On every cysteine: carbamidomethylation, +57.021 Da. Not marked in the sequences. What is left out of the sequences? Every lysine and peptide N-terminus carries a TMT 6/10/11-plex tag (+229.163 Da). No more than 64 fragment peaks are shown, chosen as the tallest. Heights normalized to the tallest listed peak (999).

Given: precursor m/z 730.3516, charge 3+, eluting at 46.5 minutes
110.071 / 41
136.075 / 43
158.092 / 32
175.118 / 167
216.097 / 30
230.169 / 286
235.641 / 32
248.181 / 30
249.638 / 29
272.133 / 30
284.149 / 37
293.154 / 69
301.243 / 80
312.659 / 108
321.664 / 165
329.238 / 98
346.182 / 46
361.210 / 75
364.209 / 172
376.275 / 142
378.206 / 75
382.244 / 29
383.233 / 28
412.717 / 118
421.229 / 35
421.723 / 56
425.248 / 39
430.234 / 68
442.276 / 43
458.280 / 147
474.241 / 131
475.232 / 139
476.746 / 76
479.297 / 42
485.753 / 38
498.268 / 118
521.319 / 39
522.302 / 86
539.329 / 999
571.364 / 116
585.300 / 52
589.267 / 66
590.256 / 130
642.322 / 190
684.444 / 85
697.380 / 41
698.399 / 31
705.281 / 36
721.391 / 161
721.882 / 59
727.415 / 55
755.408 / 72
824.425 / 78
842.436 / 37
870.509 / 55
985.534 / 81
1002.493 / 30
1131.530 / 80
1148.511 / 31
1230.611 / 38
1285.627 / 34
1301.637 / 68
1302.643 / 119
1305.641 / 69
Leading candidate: MHSGISQASEYDDPPGLR (0.99)
Monoisotopic mass: 2188.0422 Da
Precursor mass error: -4.2 ppm
Cleavage: one end was not made by the enzyme
Fragment assignments:
110.071 / 41 <immonium H>
136.075 / 43 <immonium Y>
158.092 / 32 <y1-NH3>
175.118 / 167 <y1>
216.097 / 30 <int. SQ>
230.169 / 286 <cleaved tag>
235.641 / 32 <none>
248.181 / 30 <none>
249.638 / 29 <b2++>
272.133 / 30 <none>
284.149 / 37 <b3-H2O++>
293.154 / 69 <b3++>
301.243 / 80 <none>
312.659 / 108 <b4-H2O++>
321.664 / 165 <b4++>
329.238 / 98 <none>
346.182 / 46 <none>
361.210 / 75 <b1>
364.209 / 172 <none>
376.275 / 142 <none>
378.206 / 75 <b5++>
382.244 / 29 <none>
383.233 / 28 <none>
412.717 / 118 <b6-H2O++>
421.229 / 35 <none>
421.723 / 56 <b6++>
425.248 / 39 <y4-NH3>
430.234 / 68 <none>
442.276 / 43 <y4>
458.280 / 147 <none>
474.241 / 131 <none>
475.232 / 139 <none>
476.746 / 76 <b7-H2O++>
479.297 / 42 <none>
485.753 / 38 <b7++>
498.268 / 118 <b2>
521.319 / 39 <none>
522.302 / 86 <y5-NH3>
539.329 / 999 <y5>
571.364 / 116 <none>
585.300 / 52 <b3>
589.267 / 66 <none>
590.256 / 130 <none>
642.322 / 190 <b4>
684.444 / 85 <none>
697.380 / 41 <none>
698.399 / 31 <none>
705.281 / 36 <none>
721.391 / 161 <none>
721.882 / 59 <none>
727.415 / 55 <a5>
755.408 / 72 <b5>
824.425 / 78 <b6-H2O>
842.436 / 37 <b6>
870.509 / 55 <none>
985.534 / 81 <none>
1002.493 / 30 <none>
1131.530 / 80 <none>
1148.511 / 31 <y10>
1230.611 / 38 <none>
1285.627 / 34 <none>
1301.637 / 68 <none>
1302.643 / 119 <none>
1305.641 / 69 <none>

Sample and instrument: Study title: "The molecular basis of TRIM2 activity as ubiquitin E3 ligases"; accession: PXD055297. The study covers Homo sapiens and Mus musculus. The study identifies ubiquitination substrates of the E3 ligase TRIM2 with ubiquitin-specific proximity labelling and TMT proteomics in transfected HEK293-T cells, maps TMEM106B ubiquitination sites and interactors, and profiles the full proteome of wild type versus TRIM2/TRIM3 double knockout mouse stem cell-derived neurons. Recorded for this sample: method: TMT isobaric labelling, high pH reversed-phase fractionation, nanoLC-MS/MS DDA; fraction: fraction 7. For digestion, trypsin was used. Fragmentation was carried out by HCD.